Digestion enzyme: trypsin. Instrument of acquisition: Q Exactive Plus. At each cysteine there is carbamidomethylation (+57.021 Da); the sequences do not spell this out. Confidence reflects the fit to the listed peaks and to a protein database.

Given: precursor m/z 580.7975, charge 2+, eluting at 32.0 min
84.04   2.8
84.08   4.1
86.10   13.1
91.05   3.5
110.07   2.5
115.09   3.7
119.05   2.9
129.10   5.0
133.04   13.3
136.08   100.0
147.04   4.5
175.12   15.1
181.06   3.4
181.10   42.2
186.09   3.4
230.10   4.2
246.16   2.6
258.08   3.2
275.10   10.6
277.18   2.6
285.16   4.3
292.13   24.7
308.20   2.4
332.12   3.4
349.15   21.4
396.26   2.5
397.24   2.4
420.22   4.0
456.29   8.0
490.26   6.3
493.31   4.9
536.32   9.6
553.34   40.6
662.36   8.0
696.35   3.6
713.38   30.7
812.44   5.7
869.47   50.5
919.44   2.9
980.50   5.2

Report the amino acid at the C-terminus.
Arginine, written R.

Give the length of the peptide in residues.
Residues: 10.

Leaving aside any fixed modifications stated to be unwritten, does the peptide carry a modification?
Modifications to report: none.

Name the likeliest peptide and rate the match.
* YQGVCPPLAR (confidence 99%)

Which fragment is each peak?
175.12 y1, 246.16 y2, 456.29 y4, 553.34 y5, 277.18 y5^2+, 713.38 y6, 812.44 y7, 869.47 y8, 292.13 b2, 349.15 b3, 536.32 y5-NH3, 696.35 y6-NH3, 980.50 y9-NH3, 275.10 b2-NH3, 332.12 b3-NH3, 186.09 internal QG, 285.16 internal QGV, 308.20 internal PPL, 84.04 immonium Q-NH3, 86.10 immonium L/I, 133.04 immonium C(cam), 136.08 immonium Y

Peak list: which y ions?
y1, y2, y4, y5, y6, y7 and y8.

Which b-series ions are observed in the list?
b2 and b3.

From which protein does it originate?
Angiotensin-converting enzyme (JEQ12_002624, A0A835ZYJ7), residues 1112 to 1121; it is shared, with other genes numbering 1.